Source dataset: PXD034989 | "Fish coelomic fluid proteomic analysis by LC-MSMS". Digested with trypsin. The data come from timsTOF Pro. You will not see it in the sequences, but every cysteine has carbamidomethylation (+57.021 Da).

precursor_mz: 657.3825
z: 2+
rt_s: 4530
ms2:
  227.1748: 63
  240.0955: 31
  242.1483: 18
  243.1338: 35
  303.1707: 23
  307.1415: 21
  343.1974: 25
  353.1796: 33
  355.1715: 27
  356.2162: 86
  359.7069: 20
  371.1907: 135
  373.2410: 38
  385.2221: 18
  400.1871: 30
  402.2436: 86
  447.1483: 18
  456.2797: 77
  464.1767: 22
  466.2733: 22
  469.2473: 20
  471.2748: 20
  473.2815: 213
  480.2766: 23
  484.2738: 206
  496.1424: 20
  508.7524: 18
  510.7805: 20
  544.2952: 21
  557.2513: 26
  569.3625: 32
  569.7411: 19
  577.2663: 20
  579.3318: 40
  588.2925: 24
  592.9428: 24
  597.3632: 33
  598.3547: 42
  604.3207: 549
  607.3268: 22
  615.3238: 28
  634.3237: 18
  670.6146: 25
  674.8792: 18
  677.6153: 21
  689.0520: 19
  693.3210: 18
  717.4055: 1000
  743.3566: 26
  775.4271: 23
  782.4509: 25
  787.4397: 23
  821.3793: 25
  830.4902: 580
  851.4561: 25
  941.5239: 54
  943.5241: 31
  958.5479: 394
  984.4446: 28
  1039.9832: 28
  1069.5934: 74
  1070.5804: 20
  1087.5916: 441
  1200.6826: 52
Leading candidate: ILEQIIMAVQR (0.99)
Modified residues: none
Theoretical neutral mass: 1312.7537 Da
Mass error: -2.5 ppm
Share of listed intensity explained: 79%
Bond coverage: 8 of 10
Protein: Cytosolic phospholipase A2 zeta-like (LOC115194415, A0A673WXF9)
Position in protein: 536-546
Identified fragments:
y6+	717.4055
y7+	830.4902
y5+	604.3207
y9+	1087.5916
y8+	958.5479
y4+	473.2815
b4+	484.2738
internal-LEQ	371.1907
y3+	402.2436
b3+	356.2162
a4+	456.2797
b2+	227.1748
y8-NH3+	941.5239
y10+	1200.6826
internal-LE	243.1338
internal-LEQ-H2O	353.1796
b5+	597.3632
a5+	569.3625
y9++	544.2952
internal-QI	242.1483
y3-NH3+	385.2221